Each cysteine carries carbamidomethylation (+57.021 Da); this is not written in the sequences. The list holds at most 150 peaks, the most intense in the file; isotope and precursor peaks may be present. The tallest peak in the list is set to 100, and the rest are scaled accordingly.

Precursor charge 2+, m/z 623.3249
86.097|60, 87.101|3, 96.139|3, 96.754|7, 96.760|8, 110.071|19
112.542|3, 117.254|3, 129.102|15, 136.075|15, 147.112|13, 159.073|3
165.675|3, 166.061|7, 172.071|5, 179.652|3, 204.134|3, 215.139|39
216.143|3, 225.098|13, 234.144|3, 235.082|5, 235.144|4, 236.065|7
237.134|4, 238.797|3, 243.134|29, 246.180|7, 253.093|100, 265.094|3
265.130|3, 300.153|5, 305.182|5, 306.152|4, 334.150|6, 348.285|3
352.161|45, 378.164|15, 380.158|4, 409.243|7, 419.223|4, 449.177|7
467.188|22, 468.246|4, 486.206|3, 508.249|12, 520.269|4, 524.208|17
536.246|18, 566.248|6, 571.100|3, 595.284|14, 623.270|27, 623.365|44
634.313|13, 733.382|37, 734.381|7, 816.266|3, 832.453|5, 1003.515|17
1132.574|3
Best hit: IEGNVVNTNTGK
Chance of being right: 0.99
Also possible: none
PTMs: none
Elemental formula: C51H88N16O20
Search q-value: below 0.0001
From protein: Dynein heavy chain 10, axonemal (TRIADDRAFT_50643, B3S4F7)
Protein positions: 641-652
Precursor neutral mass: 1244.635 Da
Residues the ladder does not order: I1-E2
Fragment ions: {"147.11": "y1", "204.13": "y2", "305.18": "y3", "419.22": "y4", "520.27": "y5", "634.31": "y6", "733.38": "y7", "832.45": "y8", "1003.52": "y10", "243.13": "b2", "300.15": "b3", "129.10": "y1-H2O", "215.14": "a2", "86.10": "immonium L/I", "87.10": "immonium L/I M+1", "216.14": "a2 M+1", "734.38": "y7 M+1"}

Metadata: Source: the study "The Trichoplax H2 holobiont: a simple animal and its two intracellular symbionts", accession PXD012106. This sample is of Trichoplax sp. H2 origin. The sample: material: whole animals. The protein sample was treated with trypsin for digestion. The instrument in this experiment was Q Exactive; ions were fragmented by HCD.